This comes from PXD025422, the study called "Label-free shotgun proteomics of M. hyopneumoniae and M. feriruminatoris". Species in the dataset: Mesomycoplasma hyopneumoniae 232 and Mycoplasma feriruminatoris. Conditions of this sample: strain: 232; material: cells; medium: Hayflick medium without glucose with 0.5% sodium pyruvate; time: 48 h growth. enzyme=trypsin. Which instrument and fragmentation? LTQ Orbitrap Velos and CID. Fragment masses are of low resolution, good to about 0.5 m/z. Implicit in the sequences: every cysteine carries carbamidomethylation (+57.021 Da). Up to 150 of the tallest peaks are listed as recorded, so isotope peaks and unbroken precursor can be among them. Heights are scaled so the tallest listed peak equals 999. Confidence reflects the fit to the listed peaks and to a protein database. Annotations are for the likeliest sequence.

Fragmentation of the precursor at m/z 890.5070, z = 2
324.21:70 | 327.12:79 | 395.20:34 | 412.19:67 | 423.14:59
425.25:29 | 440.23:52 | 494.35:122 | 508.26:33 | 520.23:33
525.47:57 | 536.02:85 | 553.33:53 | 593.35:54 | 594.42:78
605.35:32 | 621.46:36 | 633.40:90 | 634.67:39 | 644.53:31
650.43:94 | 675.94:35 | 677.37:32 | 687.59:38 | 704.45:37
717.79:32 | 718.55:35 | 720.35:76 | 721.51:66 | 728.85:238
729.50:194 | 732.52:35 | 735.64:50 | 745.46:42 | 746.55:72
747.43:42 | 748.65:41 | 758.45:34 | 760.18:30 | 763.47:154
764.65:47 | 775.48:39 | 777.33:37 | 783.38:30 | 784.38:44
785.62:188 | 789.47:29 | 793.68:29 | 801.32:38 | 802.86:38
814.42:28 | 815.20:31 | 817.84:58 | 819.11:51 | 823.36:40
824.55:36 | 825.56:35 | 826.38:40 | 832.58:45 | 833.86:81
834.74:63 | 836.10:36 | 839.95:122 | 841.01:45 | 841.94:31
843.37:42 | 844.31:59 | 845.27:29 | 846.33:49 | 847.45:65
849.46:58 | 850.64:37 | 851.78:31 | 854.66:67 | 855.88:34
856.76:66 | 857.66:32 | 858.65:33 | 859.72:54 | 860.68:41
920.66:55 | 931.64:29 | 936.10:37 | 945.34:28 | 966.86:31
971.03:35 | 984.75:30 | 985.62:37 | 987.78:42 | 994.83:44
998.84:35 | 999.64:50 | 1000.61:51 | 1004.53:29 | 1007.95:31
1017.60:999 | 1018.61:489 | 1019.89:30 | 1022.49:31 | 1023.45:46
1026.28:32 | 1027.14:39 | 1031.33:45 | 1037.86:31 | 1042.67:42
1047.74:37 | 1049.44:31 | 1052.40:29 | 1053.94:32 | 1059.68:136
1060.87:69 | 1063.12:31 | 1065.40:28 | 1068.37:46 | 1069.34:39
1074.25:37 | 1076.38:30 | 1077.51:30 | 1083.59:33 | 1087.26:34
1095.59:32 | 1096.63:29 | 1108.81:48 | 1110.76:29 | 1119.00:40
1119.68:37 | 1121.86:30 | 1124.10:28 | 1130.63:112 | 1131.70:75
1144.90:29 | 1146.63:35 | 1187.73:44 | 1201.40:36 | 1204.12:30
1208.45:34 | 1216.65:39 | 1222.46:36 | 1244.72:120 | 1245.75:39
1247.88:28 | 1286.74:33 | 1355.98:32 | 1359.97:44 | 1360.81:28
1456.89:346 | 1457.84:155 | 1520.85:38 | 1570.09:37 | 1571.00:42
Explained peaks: 494.35 is y(4); 593.35 is y(5) +V; 849.46 is y(7) +QQ; 1017.60 is y(9) +PA; 1130.63 is y(10) +L; 1244.72 is y(11) +N; 1456.89 is y(13) +PD; 728.85 is y(13)^2; 785.62 is y(14)^2 +L; 833.86 is y(15)^2 +P; 324.21 is b(3) +IPL; 650.43 is b(6) +PDN; 763.47 is b(7) +L; 931.64 is b(9) +PA; 1059.68 is b(10) +Q; 1187.73 is b(11) +Q; 1286.74 is b(12) +V; 1520.85 is b(14) +SF; 999.64 is y(9)-18; 633.40 is b(6)-17; 745.46 is b(7)-18; 764.65 is b(7) isotope; 850.64 is y(7) isotope; 1018.61 is y(9) isotope; 1060.87 is b(10) isotope; 1131.70 is y(10) isotope; 1245.75 is y(11) isotope; 1457.84 is y(13) isotope
First choice: IPLPDNLPAQQVSFIK, 99%
Mods: none; Elemental formula: C83H134N20O23; Matched intensity: 44%; Bonds covered: 11 of 15; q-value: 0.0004; Organism: Mesomycoplasma hyopneumoniae; Neutral mass: 1778.999 Da